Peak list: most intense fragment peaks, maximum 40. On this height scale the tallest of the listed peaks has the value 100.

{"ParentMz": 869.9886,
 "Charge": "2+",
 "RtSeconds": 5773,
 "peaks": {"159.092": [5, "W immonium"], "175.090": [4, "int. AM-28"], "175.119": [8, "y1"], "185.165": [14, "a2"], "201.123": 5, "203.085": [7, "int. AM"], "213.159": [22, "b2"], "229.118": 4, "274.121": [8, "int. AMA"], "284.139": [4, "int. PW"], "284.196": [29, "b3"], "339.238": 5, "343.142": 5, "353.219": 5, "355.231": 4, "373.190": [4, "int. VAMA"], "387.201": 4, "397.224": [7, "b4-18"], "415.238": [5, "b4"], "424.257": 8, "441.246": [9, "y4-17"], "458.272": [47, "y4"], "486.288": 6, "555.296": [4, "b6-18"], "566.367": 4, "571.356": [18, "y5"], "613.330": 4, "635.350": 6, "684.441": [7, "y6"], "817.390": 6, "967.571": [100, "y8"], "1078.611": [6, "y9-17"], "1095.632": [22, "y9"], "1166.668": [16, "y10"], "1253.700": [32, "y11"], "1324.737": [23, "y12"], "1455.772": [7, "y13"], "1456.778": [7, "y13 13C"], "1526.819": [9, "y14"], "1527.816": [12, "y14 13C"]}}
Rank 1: LVAMASAQPWLLPSVR, probability 99%
Formula: C80H131N21O20S | Error: +1.5 ppm | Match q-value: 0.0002

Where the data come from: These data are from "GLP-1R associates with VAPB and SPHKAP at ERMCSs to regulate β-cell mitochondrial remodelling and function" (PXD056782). Taxon: Rattus norvegicus. The study asks how the activated GLP-1 receptor in pancreatic beta cells links to mitochondrial remodelling. Anti-FLAG co-immunoprecipitates from rat INS-1 832/3 cells stably expressing SNAP/FLAG-tagged human GLP-1R were analysed by label-free LC-MS/MS to define receptor interactors under vehicle versus brief agonist stimulation. Anti-FLAG bead pull-down of SNAP/FLAG-hGLP-1R from INS-1 832/3 lysates; on-bead trypsin digestion in 1 M urea, C18 desalting; nano-LC on 75 cm C18 column, 90 min gradient; Q Exactive positive-mode DDA top-12 HCD. Conditions of this sample: material: beta cell line (insulinoma cells); extract: anti-FLAG co-immunoprecipitate, on-bead tryptic digest. The sample was digested using trypsin. Acquisition details: instrument Q Exactive, fragmentation HCD.